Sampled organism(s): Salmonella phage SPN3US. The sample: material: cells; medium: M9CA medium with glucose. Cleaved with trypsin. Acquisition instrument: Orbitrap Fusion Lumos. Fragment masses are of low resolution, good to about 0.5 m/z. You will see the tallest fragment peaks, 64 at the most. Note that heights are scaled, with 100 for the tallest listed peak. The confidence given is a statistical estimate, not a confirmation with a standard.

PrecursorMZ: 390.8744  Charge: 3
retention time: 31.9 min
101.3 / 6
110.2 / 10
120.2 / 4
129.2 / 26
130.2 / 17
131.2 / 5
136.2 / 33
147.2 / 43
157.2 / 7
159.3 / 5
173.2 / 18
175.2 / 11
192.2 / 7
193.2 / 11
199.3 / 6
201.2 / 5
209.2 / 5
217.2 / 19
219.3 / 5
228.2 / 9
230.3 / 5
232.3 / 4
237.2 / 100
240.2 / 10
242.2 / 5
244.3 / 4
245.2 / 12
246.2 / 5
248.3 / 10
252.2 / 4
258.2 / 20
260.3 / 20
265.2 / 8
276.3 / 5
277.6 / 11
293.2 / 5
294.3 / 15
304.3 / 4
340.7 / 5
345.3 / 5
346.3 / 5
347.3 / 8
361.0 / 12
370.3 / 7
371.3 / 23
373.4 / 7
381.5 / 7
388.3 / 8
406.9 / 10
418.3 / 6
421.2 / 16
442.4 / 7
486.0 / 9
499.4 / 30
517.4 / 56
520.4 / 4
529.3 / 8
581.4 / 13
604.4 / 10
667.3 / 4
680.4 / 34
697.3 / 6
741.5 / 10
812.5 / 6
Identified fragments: y1 +K (147.2), y2 +T (248.3), y5 +NEL (604.4), y6 +H (741.5), y6²⁺ (371.3), y7 +A (812.5), y7²⁺ (406.9), y8²⁺ +A (442.4), y9²⁺ +S (486.0), y10²⁺ +S (529.3), b2 +IS (201.2), y1-H2O (129.2), a2 (173.2), a3 (260.3), Imm-H (110.2)
Best hit: ISSAAHNELTK (prob. 99%)
Mods: none | Molecular formula: C49H83N15O18 | Neutral mass: 1169.601 Da | Order not fixed by the main ion series: N7-L9